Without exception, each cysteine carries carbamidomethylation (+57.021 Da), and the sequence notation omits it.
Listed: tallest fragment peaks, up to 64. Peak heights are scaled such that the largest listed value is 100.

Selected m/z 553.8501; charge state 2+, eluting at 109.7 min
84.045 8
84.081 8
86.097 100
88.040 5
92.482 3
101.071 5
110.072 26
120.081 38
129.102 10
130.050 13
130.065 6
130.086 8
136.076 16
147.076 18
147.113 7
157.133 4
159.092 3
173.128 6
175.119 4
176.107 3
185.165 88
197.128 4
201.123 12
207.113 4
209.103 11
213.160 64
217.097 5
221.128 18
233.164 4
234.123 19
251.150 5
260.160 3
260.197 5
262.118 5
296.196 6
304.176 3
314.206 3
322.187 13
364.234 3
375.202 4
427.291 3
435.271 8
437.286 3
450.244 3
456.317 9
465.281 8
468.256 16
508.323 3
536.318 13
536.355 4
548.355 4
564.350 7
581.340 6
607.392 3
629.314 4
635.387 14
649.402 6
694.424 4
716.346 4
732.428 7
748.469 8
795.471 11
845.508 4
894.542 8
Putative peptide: VLVTLLHALQ (prob. 99%)
Mods: none | Precursor mass error: -0.3 ppm | Explained intensity: 62% | Bonds covered: 7 of 9 | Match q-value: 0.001 | Precursor neutral mass: 1105.686 Da
Assigned peaks:
84.045 8 Q-NH3 immonium
84.081 8 ?
86.097 100 L/I immonium
88.040 5 ?
92.482 3 ?
101.071 5 Q immonium
110.072 26 H immonium
120.081 38 ?
129.102 10 ?
130.050 13 y1-NH3
130.065 6 ?
130.086 8 ?
136.076 16 ?
147.076 18 y1
147.113 7 ?
157.133 4 ?
159.092 3 ?
173.128 6 int. VT-CO
175.119 4 ?
176.107 3 ?
185.165 88 a2
197.128 4 ?
201.123 12 int. VT
207.113 4 ?
209.103 11 int. HA
213.160 64 b2
217.097 5 ?
221.128 18 ?
233.164 4 ?
234.123 19 ?
251.150 5 int. LH
260.160 3 y2
260.197 5 ?
262.118 5 ?
296.196 6 int. LVT-H2O
304.176 3 ?
314.206 3 int. LVT
322.187 13 int. LHA
364.234 3 int. LLH
375.202 4 ?
427.291 3 int. LVTL
435.271 8 int. LLHA
437.286 3 ?
450.244 3 y4-H2O
456.317 9 ?
465.281 8 int. TLLH
468.256 16 y4
508.323 3 ?
536.318 13 ?
536.355 4 ?
548.355 4 ?
564.350 7 ?
581.340 6 y5
607.392 3 ?
629.314 4 ?
635.387 14 ?
649.402 6 ?
694.424 4 y6
716.346 4 ?
732.428 7 ?
748.469 8 ?
795.471 11 y7
845.508 4 ?
894.542 8 y8

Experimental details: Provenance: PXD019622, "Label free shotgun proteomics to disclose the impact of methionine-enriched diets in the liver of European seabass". The material is from Dicentrarchus labrax. Peptides were produced with trypsin as the protease. Acquired on Q Exactive.